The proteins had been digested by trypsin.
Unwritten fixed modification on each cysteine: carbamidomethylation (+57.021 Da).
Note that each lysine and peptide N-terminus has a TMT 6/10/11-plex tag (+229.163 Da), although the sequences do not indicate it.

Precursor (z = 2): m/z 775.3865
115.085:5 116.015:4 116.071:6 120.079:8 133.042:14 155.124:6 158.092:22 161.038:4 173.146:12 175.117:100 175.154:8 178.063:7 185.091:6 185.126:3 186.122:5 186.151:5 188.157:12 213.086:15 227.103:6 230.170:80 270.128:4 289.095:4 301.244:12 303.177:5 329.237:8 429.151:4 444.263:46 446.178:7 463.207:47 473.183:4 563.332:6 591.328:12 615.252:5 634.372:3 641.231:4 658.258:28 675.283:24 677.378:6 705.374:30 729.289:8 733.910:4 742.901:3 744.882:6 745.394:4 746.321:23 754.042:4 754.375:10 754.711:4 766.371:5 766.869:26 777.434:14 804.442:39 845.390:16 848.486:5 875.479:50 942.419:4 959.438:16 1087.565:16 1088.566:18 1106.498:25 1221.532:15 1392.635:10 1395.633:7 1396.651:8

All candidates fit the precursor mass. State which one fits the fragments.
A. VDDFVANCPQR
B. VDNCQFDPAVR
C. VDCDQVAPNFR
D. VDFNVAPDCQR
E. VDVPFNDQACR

Answer: D, VDFNVAPDCQR. In terms of matched b and y ions, the counts are 6 for A, 5 for B, 5 for C, 16 for D and 5 for E.

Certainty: 0.99
Identified fragments:
120.079 imm. F
133.042 imm. C(cam)
158.092 y1-NH3
175.117 y1
185.091 internal PD-CO
213.086 internal PD
230.170 whole tag
289.095 internal CQ
301.244 a1
303.177 y2
329.237 b1
444.263 b2
446.178 y3-NH3
463.207 y3
563.332 a3
591.328 b3
658.258 y5-NH3
675.283 y5
677.378 a4
705.374 b4
729.289 y6-NH3
746.321 y6
766.371 parent-H2O²⁺
766.869 parent-NH3²⁺
804.442 b5
845.390 y7
875.479 b6
942.419 y8-NH3
959.438 y8
1087.565 b8
1088.566 b8+i
1106.498 y9
1221.532 y10